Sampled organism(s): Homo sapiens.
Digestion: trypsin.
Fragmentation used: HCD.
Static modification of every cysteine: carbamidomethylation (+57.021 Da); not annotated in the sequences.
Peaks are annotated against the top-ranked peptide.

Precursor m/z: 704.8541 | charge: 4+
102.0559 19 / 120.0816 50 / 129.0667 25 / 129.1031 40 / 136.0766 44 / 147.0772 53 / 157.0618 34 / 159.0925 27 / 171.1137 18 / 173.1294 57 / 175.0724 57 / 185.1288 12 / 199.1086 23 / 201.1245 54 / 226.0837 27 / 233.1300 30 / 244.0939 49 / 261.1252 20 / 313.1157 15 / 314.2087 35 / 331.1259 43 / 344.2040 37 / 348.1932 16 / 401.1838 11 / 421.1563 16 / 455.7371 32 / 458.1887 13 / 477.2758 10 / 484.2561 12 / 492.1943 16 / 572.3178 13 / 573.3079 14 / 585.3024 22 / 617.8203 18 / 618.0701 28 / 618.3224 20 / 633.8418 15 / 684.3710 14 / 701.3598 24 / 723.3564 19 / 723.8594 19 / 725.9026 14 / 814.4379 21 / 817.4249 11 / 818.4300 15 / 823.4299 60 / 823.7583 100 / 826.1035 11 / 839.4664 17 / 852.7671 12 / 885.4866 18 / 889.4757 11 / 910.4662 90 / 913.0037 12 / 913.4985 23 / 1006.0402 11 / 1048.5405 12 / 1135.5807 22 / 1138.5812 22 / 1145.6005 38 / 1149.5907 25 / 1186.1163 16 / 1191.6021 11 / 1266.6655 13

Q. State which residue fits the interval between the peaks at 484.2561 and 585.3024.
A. A difference of 101.0463 is observed; it matches threonine (T), residue mass 101.0477.

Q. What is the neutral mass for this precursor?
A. Mass (neutral) 2815.387 Da, computed as (m/z − 1.00728) × 4.

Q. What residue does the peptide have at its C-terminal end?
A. K (lysine).

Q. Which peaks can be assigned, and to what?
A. 102.06 (imm(E)) | 120.08 (imm(F)) | 129.10 (y1-H2O+) | 147.08 (a2+) | 157.06 (b2-H2O+) | 159.09 (imm(W)) | 171.11 (int PT-CO) | 175.07 (b2+) | 185.13 (int LA) | 199.11 (int PT) | 201.12 (y2-NH3+) | 244.09 (b3-H2O+) | 331.13 (b4-H2O+) | 455.74 (y8++) | 458.19 (int PTGSD) | 484.26 (y4+) | 585.30 (y5+) | 633.84 (y11++) | 684.37 (y6+) | 725.90 (y13++) | 823.43 (y22+++) | 823.76 (y22+++ isotope) | 839.47 (y15++) | 910.47 (y8+) | 913.00 (y16++) | 913.50 (y16++ isotope) | 1006.04 (y17++) | 1135.58 (y20++) | 1138.58 (y10+) | 1186.12 (y21++) | 1266.67 (y11+)

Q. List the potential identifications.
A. SSSSPTGSDWFNLAIKDIPEVTHEAK [0.99]

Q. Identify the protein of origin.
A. Autophagy-related protein 13 (ATG13, O75143), residues 41 to 66.

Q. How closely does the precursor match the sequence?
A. The calculated m/z comes out at 704.8489, for an error of +7.4 ppm.